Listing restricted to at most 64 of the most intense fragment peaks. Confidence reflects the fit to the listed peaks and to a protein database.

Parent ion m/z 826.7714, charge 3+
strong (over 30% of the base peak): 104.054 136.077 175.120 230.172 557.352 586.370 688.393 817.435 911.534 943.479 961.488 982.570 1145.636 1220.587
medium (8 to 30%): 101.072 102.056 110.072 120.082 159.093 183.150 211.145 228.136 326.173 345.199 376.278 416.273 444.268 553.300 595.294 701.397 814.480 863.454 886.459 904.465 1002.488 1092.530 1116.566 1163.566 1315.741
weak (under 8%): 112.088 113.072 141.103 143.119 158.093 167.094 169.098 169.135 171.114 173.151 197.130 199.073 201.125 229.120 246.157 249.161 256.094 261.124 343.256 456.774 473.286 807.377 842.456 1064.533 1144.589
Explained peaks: 911.534 -> y8; 961.488 -> b7; 943.479 -> b7-H2O; 104.054 -> imm. M; 136.077 -> imm. Y; 586.370 -> y5; 557.352 -> b3; 1145.636 -> y10; 688.393 -> b4; 1220.587 -> b10; 982.570 -> y9; 230.172 -> cleaved tag; 817.435 -> b5; 175.120 -> y1; 183.150 -> PI-CO internal; 701.397 -> y6; 1092.530 -> b8; 886.459 -> b6-H2O; 444.268 -> b2; 326.173 -> PID internal; 1163.566 -> b9; 345.199 -> b1; 1315.741 -> y12; 102.056 -> imm. E; 904.465 -> b6; 814.480 -> y7; 228.136 -> LN internal; 553.300 -> PIDLN internal; 211.145 -> PI internal; 416.273 -> a2; 201.125 -> ID-CO internal; 143.119 -> GL-CO internal; 158.093 -> y1-NH3; 1064.533 -> a8; 229.120 -> ID internal; 169.098 -> AP internal; 141.103 -> AP-CO internal; 171.114 -> GL internal; 112.088 -> imm. R-NH3; 473.286 -> y4; 246.157 -> y2
What it could be:
#1 (tmt)-DVLMESGMAGLYAPIDLNIAR (prob. 99%)
Mods: a TMT 6/10/11-plex tag on the N-terminus
Elemental formula: C106[13C]4H181N26[15N]O33S2
Mass error: +2.5 ppm
Share of listed intensity explained: 84%
Bonds covered: 19 of 20
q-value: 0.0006
Protein match: ATP phosphoribosyltransferase (hisG, Q0K686)
Protein positions: 82-102
Organism: Cupriavidus necator
Neutral mass: 2477.292 Da
Residues the ladder does not order: N18-I19

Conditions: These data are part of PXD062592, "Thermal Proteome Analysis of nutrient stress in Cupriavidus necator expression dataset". The sample derives from Cupriavidus necator H16. Recorded for this sample: strain: H16; material: cells. Digested with trypsin. MS instrument: Q Exactive. Peaks come from MaxQuant's processed lists, in which most multiply charged fragments are given as 1+.